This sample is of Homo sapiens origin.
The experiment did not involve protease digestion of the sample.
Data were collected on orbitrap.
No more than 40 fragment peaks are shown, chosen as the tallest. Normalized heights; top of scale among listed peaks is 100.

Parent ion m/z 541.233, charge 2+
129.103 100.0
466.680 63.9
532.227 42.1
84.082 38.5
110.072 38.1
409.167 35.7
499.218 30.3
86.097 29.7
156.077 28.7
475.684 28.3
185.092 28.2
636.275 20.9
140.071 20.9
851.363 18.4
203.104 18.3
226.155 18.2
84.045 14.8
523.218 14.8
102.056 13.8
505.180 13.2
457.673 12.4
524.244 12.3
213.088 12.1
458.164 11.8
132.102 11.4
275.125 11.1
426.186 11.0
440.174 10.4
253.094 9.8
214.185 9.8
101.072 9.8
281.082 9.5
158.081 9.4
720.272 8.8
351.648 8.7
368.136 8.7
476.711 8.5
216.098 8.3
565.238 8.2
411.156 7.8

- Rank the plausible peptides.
  1. ETSQHHDDL: 0.99

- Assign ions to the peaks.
  y1 (132.102); y4 (499.218); y5 (636.275); y7 (851.363); y7^2 (426.186); y8^2 (476.711); b8^2 (475.684); b2-18 (213.088); b5-18 (565.238); b6-18^2 (351.648); b7-18^2 (409.167); b8-18^2 (466.680); a1 (102.056); a2 (203.104); p-18^2 (532.227); int(SQ) (216.098); int(HD) (253.094); int(HH) (275.125); int(HHDD) (505.180); imm. E-18 (84.045); imm. L/I (86.097); imm. Q (101.072); imm. H (110.072)